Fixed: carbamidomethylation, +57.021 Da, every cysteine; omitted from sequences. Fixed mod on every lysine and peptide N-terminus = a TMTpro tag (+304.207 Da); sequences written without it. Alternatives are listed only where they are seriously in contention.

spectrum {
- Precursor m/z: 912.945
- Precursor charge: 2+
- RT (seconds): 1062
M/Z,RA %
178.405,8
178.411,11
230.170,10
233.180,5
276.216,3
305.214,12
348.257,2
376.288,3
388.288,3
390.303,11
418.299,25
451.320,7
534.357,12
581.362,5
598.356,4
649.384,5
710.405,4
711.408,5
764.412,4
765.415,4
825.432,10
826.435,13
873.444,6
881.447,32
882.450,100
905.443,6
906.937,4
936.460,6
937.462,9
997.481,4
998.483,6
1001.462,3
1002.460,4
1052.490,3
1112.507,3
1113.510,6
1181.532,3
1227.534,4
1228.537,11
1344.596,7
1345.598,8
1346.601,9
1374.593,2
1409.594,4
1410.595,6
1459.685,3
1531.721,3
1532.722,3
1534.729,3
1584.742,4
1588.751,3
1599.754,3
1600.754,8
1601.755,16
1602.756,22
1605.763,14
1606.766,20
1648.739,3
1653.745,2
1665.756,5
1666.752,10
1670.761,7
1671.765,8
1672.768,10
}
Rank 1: IYEDGDDDM(ox)K (99%)
Modified residues: oxidation on M9; Elemental formula: C65[13C]14H123N13[15N]4O29S; Share of listed intensity explained: 39%; Backbone bonds with an ion: 9 of 9; Species: Homo sapiens
Explained peaks: 305.21 [whole tag], 390.30 [a1], 418.30 [b1], 451.32 [y1], 534.36 [y2-CH4SO], 581.36 [b2], 598.36 [y2], 649.38 [y3-CH4SO], 710.41 [b3], 764.41 [y4-CH4SO], 825.43 [b4], 882.45 [b5], 936.46 [y6-CH4SO], 997.48 [b6], 1112.51 [b7], 1227.53 [b8]

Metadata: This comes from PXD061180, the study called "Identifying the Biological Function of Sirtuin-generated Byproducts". Source species: Homo sapiens. Sample conditions: strain: HCT116; material: cell lysate; extract: soluble fraction after 48-58 °C heat gradient; multiplexed treatments: water control, O-acetyl-ADP-ribose, ADP-ribose, nicotinamide, NAD, AMP (1 mM each). enzyme=trypsin. Recorded with HCD fragmentation (instrument: Orbitrap Fusion Lumos).